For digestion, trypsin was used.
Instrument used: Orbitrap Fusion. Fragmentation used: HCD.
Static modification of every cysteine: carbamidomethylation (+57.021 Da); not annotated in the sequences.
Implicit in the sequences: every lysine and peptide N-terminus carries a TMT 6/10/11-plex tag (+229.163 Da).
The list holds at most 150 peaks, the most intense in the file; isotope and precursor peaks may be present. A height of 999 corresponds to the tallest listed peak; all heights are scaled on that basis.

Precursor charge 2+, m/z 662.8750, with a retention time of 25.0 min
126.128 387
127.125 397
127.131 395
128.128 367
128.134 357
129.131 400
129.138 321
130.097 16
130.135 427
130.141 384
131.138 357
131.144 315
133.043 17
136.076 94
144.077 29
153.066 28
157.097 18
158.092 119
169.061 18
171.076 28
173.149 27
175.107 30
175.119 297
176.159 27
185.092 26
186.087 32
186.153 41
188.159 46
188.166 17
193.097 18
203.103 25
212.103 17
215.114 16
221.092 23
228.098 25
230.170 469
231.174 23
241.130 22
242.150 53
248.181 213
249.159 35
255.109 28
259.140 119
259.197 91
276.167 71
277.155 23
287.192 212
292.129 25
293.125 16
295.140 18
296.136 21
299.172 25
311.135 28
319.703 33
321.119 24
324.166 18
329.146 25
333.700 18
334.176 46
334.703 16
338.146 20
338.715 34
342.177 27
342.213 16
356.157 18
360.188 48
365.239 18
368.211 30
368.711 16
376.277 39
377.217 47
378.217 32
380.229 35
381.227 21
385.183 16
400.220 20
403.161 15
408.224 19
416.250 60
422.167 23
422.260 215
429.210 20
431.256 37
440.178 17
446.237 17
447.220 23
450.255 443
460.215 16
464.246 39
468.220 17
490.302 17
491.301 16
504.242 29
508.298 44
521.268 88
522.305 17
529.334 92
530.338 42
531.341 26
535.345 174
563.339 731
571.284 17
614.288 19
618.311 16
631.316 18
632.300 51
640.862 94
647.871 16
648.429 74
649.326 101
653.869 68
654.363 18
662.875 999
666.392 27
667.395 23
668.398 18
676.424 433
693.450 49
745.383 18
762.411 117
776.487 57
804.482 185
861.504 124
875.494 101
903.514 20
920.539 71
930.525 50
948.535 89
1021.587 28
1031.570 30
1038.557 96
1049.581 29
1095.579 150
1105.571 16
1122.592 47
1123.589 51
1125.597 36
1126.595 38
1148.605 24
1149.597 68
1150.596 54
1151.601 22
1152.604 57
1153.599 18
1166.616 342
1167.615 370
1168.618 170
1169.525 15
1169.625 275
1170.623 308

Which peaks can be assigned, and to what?
tag reporter = 126.128; tag reporter = 127.125; tag reporter = 127.131; tag reporter = 128.128; tag reporter = 128.134; tag reporter = 129.131; tag reporter = 129.138; tag reporter = 130.135; tag reporter = 130.141; tag reporter = 131.138; tag reporter = 131.144; imm. Y = 136.076; y1-NH3 = 158.092; internal TT-CO = 175.107; y1 = 175.119; internal TT-H2O = 185.092; internal QG = 186.087; internal TT = 203.103; intact tag = 230.170; intact tag iso1 = 231.174; internal LQ = 242.150; internal YL-CO = 249.159; y2-NH3 = 259.140; a1 = 259.197; y2 = 276.167; internal YL = 277.155; b1 = 287.192; internal LQG = 299.172; y3-NH3 = 360.188; y3 = 377.217; a2 = 422.260; y4-H2O = 446.237; y4-NH3 = 447.220; b2 = 450.255; y4 = 464.246; y5-NH3 = 504.242; y5 = 521.268; a3 = 535.345; b3 = 563.339; y6-H2O = 631.316; y6-NH3 = 632.300; a4 = 648.429; y6 = 649.326; p-H2O++ = 653.869; p++ = 662.875; b4 = 676.424; y7-NH3 = 745.383; y7 = 762.411; a5 = 776.487; b5 = 804.482; b6 = 861.504; y8 = 875.494; a7 = 920.539; b7-H2O = 930.525; b7 = 948.535; a8 = 1021.587; b8-H2O = 1031.570; y9 = 1038.557; b8 = 1049.581

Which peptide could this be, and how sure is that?
GYLLQGSTTR
Est. probability: 0.99
Not ruled out: n/a